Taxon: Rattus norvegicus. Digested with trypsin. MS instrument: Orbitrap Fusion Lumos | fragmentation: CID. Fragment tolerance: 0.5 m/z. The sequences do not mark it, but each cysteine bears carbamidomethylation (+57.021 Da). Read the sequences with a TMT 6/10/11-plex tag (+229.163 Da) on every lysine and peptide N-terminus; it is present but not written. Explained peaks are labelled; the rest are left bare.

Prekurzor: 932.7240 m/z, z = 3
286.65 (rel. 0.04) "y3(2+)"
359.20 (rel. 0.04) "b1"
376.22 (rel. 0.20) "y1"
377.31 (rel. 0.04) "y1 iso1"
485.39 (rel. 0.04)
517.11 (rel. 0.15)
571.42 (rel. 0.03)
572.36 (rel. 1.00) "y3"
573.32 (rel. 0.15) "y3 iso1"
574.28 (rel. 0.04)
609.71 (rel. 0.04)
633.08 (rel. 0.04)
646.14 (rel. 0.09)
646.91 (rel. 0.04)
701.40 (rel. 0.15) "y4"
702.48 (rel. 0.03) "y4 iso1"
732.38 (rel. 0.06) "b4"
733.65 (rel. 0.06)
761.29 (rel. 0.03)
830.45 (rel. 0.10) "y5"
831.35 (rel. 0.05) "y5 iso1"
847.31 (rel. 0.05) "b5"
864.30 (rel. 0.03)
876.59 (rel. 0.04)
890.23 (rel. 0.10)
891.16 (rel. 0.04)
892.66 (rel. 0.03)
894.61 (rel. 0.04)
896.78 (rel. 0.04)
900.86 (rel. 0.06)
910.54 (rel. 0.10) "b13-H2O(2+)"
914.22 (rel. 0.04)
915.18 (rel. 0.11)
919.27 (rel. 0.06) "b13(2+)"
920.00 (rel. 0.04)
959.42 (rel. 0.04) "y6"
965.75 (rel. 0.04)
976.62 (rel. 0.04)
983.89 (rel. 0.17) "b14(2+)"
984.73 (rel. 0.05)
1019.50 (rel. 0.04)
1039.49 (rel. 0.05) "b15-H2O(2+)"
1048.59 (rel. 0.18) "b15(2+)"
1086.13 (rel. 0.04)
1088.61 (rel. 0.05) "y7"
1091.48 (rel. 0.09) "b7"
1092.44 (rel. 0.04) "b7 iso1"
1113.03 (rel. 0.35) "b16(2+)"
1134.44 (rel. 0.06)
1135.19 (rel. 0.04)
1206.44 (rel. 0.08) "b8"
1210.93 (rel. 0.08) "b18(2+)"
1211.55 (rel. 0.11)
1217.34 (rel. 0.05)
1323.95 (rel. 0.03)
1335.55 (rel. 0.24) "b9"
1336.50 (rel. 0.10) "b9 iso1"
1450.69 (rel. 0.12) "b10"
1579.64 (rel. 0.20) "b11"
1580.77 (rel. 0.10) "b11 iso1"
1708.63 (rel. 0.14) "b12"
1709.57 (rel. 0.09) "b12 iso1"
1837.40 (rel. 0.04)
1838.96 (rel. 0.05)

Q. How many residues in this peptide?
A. 19 residues.

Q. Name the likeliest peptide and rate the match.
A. EDEEDDEDEDEEEEEEPVK
Probability: 99%